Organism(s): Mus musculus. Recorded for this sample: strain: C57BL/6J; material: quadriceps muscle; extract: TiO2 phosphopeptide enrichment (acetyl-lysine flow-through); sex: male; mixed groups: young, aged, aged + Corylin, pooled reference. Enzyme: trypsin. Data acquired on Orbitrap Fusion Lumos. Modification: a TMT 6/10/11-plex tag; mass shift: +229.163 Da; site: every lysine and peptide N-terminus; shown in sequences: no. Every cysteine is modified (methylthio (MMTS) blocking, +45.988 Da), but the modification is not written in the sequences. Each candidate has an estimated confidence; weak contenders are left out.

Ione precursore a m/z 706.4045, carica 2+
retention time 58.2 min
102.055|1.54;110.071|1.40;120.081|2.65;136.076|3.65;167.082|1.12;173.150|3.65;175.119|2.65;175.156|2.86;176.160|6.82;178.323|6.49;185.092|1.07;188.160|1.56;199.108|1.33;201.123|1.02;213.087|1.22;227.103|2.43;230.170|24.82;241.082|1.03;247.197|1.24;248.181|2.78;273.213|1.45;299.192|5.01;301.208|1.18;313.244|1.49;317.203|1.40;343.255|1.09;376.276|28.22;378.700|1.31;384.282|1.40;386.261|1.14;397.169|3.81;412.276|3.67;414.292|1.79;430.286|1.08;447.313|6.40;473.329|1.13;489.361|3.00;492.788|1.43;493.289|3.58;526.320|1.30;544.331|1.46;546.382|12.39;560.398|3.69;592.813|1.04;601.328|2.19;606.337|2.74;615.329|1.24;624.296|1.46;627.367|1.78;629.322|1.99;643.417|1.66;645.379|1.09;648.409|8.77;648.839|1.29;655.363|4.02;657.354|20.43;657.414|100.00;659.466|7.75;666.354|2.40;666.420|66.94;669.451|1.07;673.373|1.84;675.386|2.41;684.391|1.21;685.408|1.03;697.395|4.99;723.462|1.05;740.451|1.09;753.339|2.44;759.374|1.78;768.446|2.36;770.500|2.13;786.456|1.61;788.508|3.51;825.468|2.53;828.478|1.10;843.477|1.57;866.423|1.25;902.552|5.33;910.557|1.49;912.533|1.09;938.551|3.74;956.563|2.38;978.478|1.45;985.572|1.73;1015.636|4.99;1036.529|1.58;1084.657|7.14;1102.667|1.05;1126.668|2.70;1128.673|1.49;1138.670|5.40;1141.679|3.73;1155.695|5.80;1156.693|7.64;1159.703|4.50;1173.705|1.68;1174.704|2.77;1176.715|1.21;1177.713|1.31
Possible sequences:
  S(+79.97)LNELGIK - high
Formula: C54[13C]8H109N12[15N]2O20P | Calculated mass: 1410.7889 Da | Cleavages seen: 7 of 7 | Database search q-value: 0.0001 | Species: Mus musculus | Neutral mass: 1410.794 Da | Order not fixed by the main ion series: none
Fragment ions: [(657.41, "precursor-H3PO4(2+)"), (376.28, "y1"), (230.17, "intact tag"), (546.38, "y3"), (659.47, "y4"), (902.55, "y6"), (697.40, "precursor-H2O(2+)"), (1015.64, "y7"), (655.36, "b4-H3PO4"), (397.17, "b1"), (938.55, "b7-H3PO4"), (412.28, "b2-H3PO4"), (788.51, "y5"), (489.36, "y2"), (825.47, "b6-H3PO4"), (753.34, "b4"), (768.45, "b5-H3PO4"), (770.50, "y5-H2O"), (1036.53, "b7"), (102.06, "Imm-E"), (624.30, "b3"), (526.32, "b3-H3PO4"), (866.42, "b5")]